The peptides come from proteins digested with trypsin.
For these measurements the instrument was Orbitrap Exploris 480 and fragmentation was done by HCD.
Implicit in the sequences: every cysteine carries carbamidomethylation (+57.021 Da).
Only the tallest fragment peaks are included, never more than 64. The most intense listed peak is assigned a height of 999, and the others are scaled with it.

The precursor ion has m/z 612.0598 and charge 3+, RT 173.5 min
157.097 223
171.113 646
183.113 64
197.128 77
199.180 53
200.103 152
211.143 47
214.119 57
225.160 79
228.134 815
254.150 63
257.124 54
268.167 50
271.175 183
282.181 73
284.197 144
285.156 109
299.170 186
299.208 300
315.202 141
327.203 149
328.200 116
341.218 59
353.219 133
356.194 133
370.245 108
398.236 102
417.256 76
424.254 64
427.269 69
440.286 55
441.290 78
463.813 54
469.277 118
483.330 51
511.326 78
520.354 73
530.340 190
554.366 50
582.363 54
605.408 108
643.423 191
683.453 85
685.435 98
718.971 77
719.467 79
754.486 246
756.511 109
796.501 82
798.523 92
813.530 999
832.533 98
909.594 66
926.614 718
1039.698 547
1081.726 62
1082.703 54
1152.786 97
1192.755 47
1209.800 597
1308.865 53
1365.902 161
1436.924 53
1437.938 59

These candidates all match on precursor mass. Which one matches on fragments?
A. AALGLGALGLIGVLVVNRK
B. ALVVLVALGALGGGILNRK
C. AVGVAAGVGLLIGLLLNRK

C, that is, AVGVAAGVGLLIGLLLNRK. Matched b and y ions stand at 1 for A, 4 for B and 24 for C.

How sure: almost certain
Assignments: {"int. VG": 157.097, "b2": 171.113, "int. AAG": 200.103, "int. GVG": 214.119, "b3": 228.134, "int. GLL": 284.197, "int. AGVG": 285.156, "int. GVAA": 299.170, "a4": 299.208, "b4": 327.203, "int. LLN": 341.218, "y6-NH3²⁺": 370.245, "b5": 398.236, "y3": 417.256, "y8²⁺": 463.813, "b6": 469.277, "y9²⁺": 520.354, "y4": 530.340, "y11²⁺": 605.408, "y5": 643.423, "y13²⁺": 683.453, "y14²⁺": 718.971, "y14²⁺+i": 719.467, "y15²⁺": 754.486, "y6": 756.511, "y7-NH3": 796.501, "y7": 813.530, "y17²⁺": 832.533, "y8-NH3": 909.594, "y8": 926.614, "y9": 1039.698, "y10": 1152.786, "y11": 1209.800, "y12": 1308.865, "y13": 1365.902, "y14": 1436.924, "y14+i": 1437.938}